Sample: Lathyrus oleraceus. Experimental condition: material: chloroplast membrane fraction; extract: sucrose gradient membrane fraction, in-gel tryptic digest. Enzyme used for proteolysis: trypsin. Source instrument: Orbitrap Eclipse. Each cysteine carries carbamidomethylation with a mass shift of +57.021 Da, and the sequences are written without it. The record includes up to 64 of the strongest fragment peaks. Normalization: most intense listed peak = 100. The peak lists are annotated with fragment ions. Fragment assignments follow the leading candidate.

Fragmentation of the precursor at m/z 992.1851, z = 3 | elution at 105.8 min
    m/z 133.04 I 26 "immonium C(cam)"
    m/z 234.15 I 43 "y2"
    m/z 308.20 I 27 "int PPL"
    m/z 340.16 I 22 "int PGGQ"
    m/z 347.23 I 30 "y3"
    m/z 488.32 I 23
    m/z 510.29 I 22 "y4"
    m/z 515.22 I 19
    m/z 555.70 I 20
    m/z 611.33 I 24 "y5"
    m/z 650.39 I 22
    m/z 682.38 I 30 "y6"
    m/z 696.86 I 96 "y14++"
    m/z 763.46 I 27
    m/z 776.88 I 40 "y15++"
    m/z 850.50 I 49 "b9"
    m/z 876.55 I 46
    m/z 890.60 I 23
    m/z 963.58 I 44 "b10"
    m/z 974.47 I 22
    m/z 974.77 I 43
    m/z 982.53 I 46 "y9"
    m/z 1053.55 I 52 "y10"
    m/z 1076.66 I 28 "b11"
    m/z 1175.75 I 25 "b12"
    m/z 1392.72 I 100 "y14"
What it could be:
1. LSPPLATGLILVSCCPGGQASNVATYISK (0.90)
Error: +1.0 ppm | Bonds covered: 13 of 28 | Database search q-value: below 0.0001 | From protein: Sodium/pyruvate cotransporter bass2 (KIW84_041444, A0A9D5ALA9) | Location: 192-220 | Species: Pisum sativum | Precursor neutral mass: 2973.533 Da | Order not shown by the fragments: L1-L9, S13-C14, P16-Q19, S21-V23, S28-K29